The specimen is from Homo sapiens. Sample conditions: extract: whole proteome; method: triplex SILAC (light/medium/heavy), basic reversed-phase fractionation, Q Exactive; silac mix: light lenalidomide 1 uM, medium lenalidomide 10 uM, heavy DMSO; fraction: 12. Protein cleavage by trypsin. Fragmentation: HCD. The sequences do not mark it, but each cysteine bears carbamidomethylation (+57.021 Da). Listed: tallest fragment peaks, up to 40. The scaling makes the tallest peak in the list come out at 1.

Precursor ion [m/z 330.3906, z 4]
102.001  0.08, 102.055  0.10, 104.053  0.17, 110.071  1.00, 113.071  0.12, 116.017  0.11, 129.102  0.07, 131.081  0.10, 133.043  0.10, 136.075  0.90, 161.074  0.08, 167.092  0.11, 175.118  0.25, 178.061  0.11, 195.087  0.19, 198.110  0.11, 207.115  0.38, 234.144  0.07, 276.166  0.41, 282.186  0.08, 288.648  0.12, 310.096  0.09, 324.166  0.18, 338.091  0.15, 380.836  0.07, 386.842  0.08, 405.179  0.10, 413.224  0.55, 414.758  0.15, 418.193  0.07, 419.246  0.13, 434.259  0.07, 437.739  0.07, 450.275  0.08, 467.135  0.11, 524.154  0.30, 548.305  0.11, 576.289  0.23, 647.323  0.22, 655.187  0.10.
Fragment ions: 175.118 y1 +R | 276.166 y2 +T | 413.224 y3 +H | 207.115 y3++ | 576.289 y4 +Y | 288.648 y4++ | 647.323 y5 +A | 324.166 y5++ | 418.193 y7++ +GM | 386.842 y10+++ +GHE | 178.061 b3++ +CGH | 198.110 y3-H2O++ | 133.043 a1 | 167.092 internal GH-CO | 195.087 internal GH | 102.055 imm. E | 104.053 imm. M | 110.071 imm. H | 136.075 imm. Y
Proposed sequence: CGHEGMAYHTR [0.99]
Precursor mass error: -0.7 ppm; Intensity explained: 70%; From protein: DNA-directed RNA polymerase I subunit RPA12 (POLR1H, Q9P1U0); Position in protein: 90-100; Species: Homo sapiens; Precursor neutral mass: 1317.533 Da